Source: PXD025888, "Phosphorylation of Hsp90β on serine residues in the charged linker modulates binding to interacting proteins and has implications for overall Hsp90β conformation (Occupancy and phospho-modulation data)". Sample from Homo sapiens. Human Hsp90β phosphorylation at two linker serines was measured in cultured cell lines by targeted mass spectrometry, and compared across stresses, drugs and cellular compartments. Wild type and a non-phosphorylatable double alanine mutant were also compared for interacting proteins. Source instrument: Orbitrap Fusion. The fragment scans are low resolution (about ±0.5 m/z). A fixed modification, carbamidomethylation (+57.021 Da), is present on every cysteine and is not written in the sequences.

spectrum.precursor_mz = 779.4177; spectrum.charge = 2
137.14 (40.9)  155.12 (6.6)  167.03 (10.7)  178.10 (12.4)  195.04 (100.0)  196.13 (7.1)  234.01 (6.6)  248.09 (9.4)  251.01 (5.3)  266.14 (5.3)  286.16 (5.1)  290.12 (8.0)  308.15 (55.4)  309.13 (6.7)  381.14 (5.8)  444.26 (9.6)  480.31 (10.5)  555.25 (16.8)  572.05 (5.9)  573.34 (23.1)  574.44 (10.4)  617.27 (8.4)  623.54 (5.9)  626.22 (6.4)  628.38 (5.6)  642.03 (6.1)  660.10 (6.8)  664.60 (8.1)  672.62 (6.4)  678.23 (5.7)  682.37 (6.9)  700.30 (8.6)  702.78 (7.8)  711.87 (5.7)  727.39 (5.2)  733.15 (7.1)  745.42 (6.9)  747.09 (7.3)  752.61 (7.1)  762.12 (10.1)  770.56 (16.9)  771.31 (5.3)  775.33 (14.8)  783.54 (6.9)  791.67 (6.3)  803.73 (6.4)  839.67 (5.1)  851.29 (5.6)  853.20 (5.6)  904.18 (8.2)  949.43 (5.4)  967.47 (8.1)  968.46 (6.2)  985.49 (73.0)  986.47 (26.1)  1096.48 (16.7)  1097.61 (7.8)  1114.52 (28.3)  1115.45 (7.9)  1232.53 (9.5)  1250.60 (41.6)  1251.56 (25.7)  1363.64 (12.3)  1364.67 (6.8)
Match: GHIK[Label:13C(6)15N(2)]EPLGTHGHMK[Label:13C(6)15N(2)]
Assignment confidence: high, 99%
Lower-ranked matches: nothing close
Modified residues: a heavy SILAC label on K4 and a heavy SILAC label on K14 | Formula: C55[13C]12H108N18[15N]4O18S | Theoretical neutral mass: 1556.8217 Da | Precursor error: -0.5 ppm | Intensity explained: 73% | Protein: Pre-rRNA-processing protein TSR1 homolog (TSR1, Q2NL82) | Position in protein: 739-752 | Residues whose order the peaks leave open: G1-H2, P6-L7, G8-T9, G11-H12
Ion assignments:
137.14 (40.9)(y1-H2O)  155.12 (6.6)(y1)  167.03 (10.7)(a2)  178.10 (12.4)(unassigned)  195.04 (100.0)(b2)  196.13 (7.1)(unassigned)  234.01 (6.6)(unassigned)  248.09 (9.4)(unassigned)  251.01 (5.3)(unassigned)  266.14 (5.3)(unassigned)  286.16 (5.1)(y2)  290.12 (8.0)(b3-H2O)  308.15 (55.4)(b3)  309.13 (6.7)(unassigned)  381.14 (5.8)(unassigned)  444.26 (9.6)(b4)  480.31 (10.5)(y4)  555.25 (16.8)(b5-H2O)  572.05 (5.9)(unassigned)  573.34 (23.1)(b5)  574.44 (10.4)(b5 isotope)  617.27 (8.4)(y5)  623.54 (5.9)(unassigned)  626.22 (6.4)(unassigned)  628.38 (5.6)(unassigned)  642.03 (6.1)(unassigned)  660.10 (6.8)(unassigned)  664.60 (8.1)(unassigned)  672.62 (6.4)(unassigned)  678.23 (5.7)(unassigned)  682.37 (6.9)(y12++)  700.30 (8.6)(y6-H2O)  702.78 (7.8)(unassigned)  711.87 (5.7)(unassigned)  727.39 (5.2)(unassigned)  733.15 (7.1)(unassigned)  745.42 (6.9)(unassigned)  747.09 (7.3)(unassigned)  752.61 (7.1)(unassigned)  762.12 (10.1)(unassigned)  770.56 (16.9)(precursor-H2O++)  771.31 (5.3)(unassigned)  775.33 (14.8)(y7)  783.54 (6.9)(b7)  791.67 (6.3)(unassigned)  803.73 (6.4)(unassigned)  839.67 (5.1)(unassigned)  851.29 (5.6)(unassigned)  853.20 (5.6)(unassigned)  904.18 (8.2)(unassigned)  949.43 (5.4)(unassigned)  967.47 (8.1)(y9-H2O)  968.46 (6.2)(unassigned)  985.49 (73.0)(y9)  986.47 (26.1)(y9 isotope)  1096.48 (16.7)(y10-H2O)  1097.61 (7.8)(y10-H2O isotope)  1114.52 (28.3)(y10)  1115.45 (7.9)(y10 isotope)  1232.53 (9.5)(y11-H2O)  1250.60 (41.6)(y11)  1251.56 (25.7)(y11 isotope)  1363.64 (12.3)(y12)  1364.67 (6.8)(y12 isotope)